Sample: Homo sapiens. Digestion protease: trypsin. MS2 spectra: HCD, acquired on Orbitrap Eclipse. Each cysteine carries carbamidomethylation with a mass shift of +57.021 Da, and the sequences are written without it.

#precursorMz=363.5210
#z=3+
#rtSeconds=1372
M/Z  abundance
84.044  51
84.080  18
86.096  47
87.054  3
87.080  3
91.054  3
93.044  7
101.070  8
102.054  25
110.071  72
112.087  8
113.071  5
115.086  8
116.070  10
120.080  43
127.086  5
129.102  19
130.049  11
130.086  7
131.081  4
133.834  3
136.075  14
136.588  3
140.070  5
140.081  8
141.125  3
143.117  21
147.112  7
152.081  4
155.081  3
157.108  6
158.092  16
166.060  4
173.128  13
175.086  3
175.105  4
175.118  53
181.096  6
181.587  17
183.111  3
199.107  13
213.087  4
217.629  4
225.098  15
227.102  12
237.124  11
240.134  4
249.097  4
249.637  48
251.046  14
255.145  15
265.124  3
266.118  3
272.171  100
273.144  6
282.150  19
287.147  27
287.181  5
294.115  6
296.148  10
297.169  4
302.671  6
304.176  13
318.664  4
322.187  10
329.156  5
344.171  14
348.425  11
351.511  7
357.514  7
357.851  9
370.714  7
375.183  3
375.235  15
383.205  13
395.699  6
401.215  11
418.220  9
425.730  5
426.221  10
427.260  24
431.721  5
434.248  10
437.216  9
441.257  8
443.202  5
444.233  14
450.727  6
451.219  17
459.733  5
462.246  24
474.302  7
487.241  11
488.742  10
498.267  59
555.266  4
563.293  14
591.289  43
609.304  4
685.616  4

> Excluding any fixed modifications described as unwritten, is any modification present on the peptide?
No modification to report.

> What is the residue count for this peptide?
9 residues in total.

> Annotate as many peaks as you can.
175.12: y1 +R, 272.17: y2 +P, 136.59: y2^2+, 401.22: y3 +E, 498.27: y4 +P, 249.64: y4^2+, 304.18: b2 +FR, 462.25: b4 +GT, 591.29: b5 +E, 296.15: b5^2+, 157.11: y1-18, 158.09: y1-17, 255.15: y2-17, 383.21: y3-18, 609.30: y5-18, 287.15: b2-17, 344.17: b3-17, 444.23: b4-18, 434.25: a4, 563.29: a5, 357.51: prec-18^3+, 84.04: imm(E-18), 102.05: imm(E), 112.09: imm(R-17), 120.08: imm(F), 357.85: prec-18^3+ M+1

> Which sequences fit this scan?
1. FRGTEPEPR - 99%

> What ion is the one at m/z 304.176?
The peak at m/z 304.176 comes from b2, that is, the first 2 residues (FR), charge 1+.

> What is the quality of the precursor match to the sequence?
theoretical_mz=363.5210; error=+0.1 ppm.

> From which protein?
3-mercaptopyruvate sulfurtransferase (MPST, P25325), residues 189 to 197.

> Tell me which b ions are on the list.
b2, b4 and b5.